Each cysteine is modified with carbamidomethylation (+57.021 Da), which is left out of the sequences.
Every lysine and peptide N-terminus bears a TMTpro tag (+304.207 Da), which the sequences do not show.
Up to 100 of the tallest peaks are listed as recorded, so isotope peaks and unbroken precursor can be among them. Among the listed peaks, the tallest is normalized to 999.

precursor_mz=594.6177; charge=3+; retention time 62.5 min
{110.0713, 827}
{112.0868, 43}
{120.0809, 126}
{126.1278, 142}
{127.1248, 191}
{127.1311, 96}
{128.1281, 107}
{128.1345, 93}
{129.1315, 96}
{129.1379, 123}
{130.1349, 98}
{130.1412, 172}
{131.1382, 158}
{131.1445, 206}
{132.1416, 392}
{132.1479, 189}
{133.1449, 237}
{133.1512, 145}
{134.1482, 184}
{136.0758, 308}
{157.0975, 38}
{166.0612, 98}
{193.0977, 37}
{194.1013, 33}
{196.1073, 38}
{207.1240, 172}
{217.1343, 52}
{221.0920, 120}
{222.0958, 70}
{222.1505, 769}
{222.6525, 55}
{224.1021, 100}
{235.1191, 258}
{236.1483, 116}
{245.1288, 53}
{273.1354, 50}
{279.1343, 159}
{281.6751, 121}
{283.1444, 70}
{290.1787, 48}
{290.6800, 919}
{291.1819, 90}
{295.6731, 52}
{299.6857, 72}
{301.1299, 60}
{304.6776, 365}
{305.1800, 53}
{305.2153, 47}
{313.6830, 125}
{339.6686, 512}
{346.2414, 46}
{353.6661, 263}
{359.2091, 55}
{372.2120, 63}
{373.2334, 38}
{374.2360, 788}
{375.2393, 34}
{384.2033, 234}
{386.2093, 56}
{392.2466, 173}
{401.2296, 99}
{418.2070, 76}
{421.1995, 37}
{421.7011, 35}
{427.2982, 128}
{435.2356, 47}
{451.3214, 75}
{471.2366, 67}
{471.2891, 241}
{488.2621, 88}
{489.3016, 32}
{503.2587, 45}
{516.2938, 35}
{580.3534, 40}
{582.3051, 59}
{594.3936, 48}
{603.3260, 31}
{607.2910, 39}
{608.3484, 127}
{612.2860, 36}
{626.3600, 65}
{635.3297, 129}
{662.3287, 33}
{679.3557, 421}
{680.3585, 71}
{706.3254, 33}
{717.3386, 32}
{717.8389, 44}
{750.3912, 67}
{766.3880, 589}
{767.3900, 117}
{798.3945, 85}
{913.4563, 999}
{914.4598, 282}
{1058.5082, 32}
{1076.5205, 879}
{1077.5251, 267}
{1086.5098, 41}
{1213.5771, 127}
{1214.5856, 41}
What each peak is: 279.1343 [y2], 435.2356 [y3], 582.3051 [y4], 679.3557 [y5], 766.3880 [y6], 913.4563 [y7], 1076.5205 [y8], 1213.5771 [y9], 607.2910 [y9 2+], 706.3254 [b3], 353.6661 [b3 2+], 418.2070 [y3-NH3], 283.1444 [y4-NH3 2+], 662.3287 [y5-NH3], 1058.5082 [y8-H2O], 471.2891 [b2-H3PO4], 608.3484 [b3-H3PO4], 304.6776 [b3-H3PO4 2+], 386.2093 [b4-H3PO4 2+], 503.2587 [b6-H3PO4 2+], 207.1240 [internal PH-CO], 217.1343 [internal PF-CO], 235.1191 [internal PH], 245.1288 [internal PF], 273.1354 [internal HY-CO], 301.1299 [internal HY], 401.2296 [internal PFR], 488.2621 [internal SPFR], 110.0713 [imm(H)], 112.0868 [imm(R-NH3)], 120.0809 [imm(F)], 136.0758 [imm(Y)], 305.2153 [tag ion], 126.1278 [reporter], 127.1248 [reporter], 127.1311 [reporter], 128.1281 [reporter], 128.1345 [reporter], 129.1315 [reporter], 129.1379 [reporter], 130.1349 [reporter], 130.1412 [reporter], 131.1382 [reporter], 131.1445 [reporter], 132.1416 [reporter], 132.1479 [reporter], 133.1449 [reporter], 133.1512 [reporter], 134.1482 [reporter], 305.1800 [b3-H3PO4 2+ isotope], 680.3585 [y5 isotope], 767.3900 [y6 isotope], 914.4598 [y7 isotope], 1077.5251 [y8 isotope], 1214.5856 [y9 isotope]
Leading candidate: S(+79.97)PHYFSPFRPY
Estimated probability: 99%
Mods: phosphorylation on S1
Formula: C77[13C]7H114N17[15N]2O22P
Mass error: +0.8 ppm
Intensity explained: 64%
Bond coverage: 8 of 10
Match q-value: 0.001
Protein: Serine/arginine-rich splicing factor 9 (SRSF9, Q13242)
Taxon: Homo sapiens
Neutral mass: 1780.831 Da

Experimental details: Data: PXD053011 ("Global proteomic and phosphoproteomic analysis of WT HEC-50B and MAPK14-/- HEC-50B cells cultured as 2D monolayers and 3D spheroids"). Sample source (organism): Homo sapiens. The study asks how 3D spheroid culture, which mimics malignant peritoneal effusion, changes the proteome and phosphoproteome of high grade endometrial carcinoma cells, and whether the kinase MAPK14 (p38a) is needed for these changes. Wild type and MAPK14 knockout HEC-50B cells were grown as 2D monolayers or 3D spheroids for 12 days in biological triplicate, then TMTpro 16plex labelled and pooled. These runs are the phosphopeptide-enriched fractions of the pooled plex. Conditions of this sample: strain: HEC-50B; material: cells; time: 12 days culture; extract: phosphopeptides (Fe-NTA enrichment); mixed conditions: wild type and MAPK14 knockout, 2D monolayer and 3D spheroid; fraction: 2. Protein cleavage by trypsin. Fragmentation was carried out by HCD, with Orbitrap Exploris 480 as the instrument.